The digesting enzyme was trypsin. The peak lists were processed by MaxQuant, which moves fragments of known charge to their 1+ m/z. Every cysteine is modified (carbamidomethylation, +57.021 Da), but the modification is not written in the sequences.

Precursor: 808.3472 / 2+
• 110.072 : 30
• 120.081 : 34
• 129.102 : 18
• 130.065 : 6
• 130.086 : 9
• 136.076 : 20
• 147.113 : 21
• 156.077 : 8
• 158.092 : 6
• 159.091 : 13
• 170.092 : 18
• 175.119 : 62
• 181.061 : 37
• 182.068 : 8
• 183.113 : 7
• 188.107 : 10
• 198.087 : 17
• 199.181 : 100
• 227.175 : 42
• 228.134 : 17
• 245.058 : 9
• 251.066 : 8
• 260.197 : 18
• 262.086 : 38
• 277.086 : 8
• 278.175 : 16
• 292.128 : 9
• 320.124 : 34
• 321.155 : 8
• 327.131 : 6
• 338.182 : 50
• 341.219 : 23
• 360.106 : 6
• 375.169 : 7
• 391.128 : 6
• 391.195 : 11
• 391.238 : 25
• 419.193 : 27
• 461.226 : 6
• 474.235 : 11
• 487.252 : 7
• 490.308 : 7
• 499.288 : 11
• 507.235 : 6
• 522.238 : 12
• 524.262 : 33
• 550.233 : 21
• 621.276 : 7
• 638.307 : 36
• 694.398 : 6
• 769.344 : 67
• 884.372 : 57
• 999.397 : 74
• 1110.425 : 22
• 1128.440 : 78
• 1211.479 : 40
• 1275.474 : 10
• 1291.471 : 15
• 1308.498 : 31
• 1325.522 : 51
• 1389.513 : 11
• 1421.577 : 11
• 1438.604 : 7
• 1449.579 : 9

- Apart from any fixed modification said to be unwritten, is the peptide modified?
  Yes. To report: oxidation on M4.

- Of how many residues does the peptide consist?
  Peptide length = 12 residues.

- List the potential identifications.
    ILNM[Oxidation]EDDMNWYR [0.99]

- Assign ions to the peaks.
  136.076: imm. Y; 158.092: y1-NH3; 159.091: imm. W; 175.119: y1; 199.181: a2; 227.175: b2; 228.134: internal-LN; 262.086: internal-NM[Oxidation]; 277.086: internal-M[Oxidation]E; 321.155: y2-NH3; 338.182: y2; 341.219: b3; 360.106: internal-EDD; 375.169: internal-LNM[Oxidation]; 391.128: internal-NM[Oxidation]E; 507.235: y3-NH3; 524.262: y3; 621.276: y4-NH3; 638.307: y4; 769.344: y5; 884.372: y6; 999.397: y7; 1110.425: y8-H2O; 1128.440: y8; 1211.479: y9-CH4SO; 1275.474: y9; 1325.522: y10-CH4SO; 1389.513: y10; 1438.604: y11-CH4SO

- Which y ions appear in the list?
  y1, y2, y3, y4, y5, y6, y7, y8, y9 and y10.

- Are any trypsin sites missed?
  Zero.

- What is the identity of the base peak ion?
  The identity of the m/z 199.181 peak is a2: the first 2 residues (IL), charge 1+, minus CO.

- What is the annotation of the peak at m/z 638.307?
  What appears at m/z 638.307 is y4, namely the last 4 residues (NWYR), charge 1+.